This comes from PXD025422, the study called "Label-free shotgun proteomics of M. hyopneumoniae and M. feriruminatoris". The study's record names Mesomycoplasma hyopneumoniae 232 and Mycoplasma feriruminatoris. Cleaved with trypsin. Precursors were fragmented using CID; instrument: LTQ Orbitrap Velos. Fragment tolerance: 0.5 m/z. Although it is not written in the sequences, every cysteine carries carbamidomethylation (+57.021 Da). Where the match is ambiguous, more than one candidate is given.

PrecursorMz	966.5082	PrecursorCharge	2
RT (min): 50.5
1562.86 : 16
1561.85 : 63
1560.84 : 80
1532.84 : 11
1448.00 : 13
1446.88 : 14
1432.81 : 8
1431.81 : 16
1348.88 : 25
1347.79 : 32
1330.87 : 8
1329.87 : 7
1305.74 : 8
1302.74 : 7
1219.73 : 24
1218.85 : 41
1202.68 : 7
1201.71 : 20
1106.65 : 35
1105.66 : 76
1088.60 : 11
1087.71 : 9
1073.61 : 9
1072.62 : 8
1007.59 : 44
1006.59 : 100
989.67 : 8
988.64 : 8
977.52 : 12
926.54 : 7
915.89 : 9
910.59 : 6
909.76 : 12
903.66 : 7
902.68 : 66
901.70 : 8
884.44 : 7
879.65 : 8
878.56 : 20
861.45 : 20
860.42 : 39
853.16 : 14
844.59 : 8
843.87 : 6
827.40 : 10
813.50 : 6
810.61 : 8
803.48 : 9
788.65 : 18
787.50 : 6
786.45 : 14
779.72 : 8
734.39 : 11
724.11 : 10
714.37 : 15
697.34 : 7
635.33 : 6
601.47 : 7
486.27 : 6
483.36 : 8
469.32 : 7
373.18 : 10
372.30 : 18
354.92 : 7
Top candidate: LNEEVEIVGYREEPKK
Certainty: 99%
PTMs: none
Chemical formula: C85H138N22O29
Precursor mass error: +1.0 ppm
Backbone bonds with an ion: 11 of 15
Protein match: Elongation factor Tu (tuf, Q600B6)
Residues whose order the peaks leave open: L1-N2, G9-Y10, P14-K16
Assigned peaks: y3 (372.30); b4-NH3 (469.32); y4-H2O (483.36); b4 (486.27); b6-NH3 (697.34); b6 (714.37); y12²⁺ (724.11); y6 (786.45); y6+i (787.50); y13²⁺ (788.65); b7 (827.40); y14²⁺ (853.16); b8 (926.54); y8-H2O (988.64); y8 (1006.59); y8+i (1007.59); y9-H2O (1087.71); y9-NH3 (1088.60); y9 (1105.66); y9+i (1106.65); y10-NH3 (1201.71); y10-NH3+i (1202.68); y10 (1218.85); y10+i (1219.73); b11 (1302.74); y11-H2O (1329.87); y11 (1347.79); y11+i (1348.88); b12 (1431.81); b12+i (1432.81); y12 (1446.88); y12+i (1448.00); a13 (1532.84); b13 (1560.84); b13+i (1561.85)